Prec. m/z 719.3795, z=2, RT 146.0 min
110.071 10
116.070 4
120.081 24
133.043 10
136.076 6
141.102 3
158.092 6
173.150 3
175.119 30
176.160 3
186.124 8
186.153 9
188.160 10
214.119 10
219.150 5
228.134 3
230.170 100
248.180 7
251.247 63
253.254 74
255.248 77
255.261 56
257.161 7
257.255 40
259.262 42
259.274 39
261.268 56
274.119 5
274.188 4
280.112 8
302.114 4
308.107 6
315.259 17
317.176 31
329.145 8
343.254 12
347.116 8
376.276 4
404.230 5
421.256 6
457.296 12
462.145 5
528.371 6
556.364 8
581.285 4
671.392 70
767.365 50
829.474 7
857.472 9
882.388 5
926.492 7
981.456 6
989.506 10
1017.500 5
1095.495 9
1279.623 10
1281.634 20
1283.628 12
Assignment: [TMT6plex]-INVDWC[Carbamidomethyl]FVR
Confidence: very high
PTMs: a TMT 6/10/11-plex tag on the N-terminus and carbamidomethylation on C6 | Chemical formula: C63[13C]4H101N16[15N]O16S | Precursor mass error: +0.5 ppm | Explained intensity: 41% | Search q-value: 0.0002 | Protein: RNA-binding protein 8A (MGAL_10B084074, A0A8B6DT66) | Species: Mytilus galloprovincialis | Observed mass: 1436.744 Da
Annotation: 120.081 -> imm. F | 133.043 -> imm. C(cam) | 158.092 -> y1-NH3 | 175.119 -> y1 | 230.170 -> whole tag | 257.161 -> y2-NH3 | 274.188 -> y2 | 315.259 -> a1 | 329.145 -> internal NVD | 343.254 -> b1 | 404.230 -> y3-NH3 | 421.256 -> y3 | 457.296 -> b2 | 462.145 -> internal DWC[Carbamidomethyl] | 528.371 -> a3 | 556.364 -> b3 | 581.285 -> y4 | 671.392 -> b4 | 767.365 -> y5 | 829.474 -> a5 | 857.472 -> b5 | 882.388 -> y6 | 981.456 -> y7 | 989.506 -> a6 | 1017.500 -> b6 | 1095.495 -> y8

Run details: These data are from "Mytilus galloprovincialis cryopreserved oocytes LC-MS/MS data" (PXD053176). Organism of origin: Mytilus galloprovincialis. Experimental condition: material: oocytes; multiplexed conditions: seawater control, DMSO 1.5 M, ethylene glycol 1.5 M, each cryoprotectant with flash freezing or monitored slow freezing; fraction: 7. Enzyme used for proteolysis: trypsin. Mass spectrometer used: LTQ Orbitrap Elite.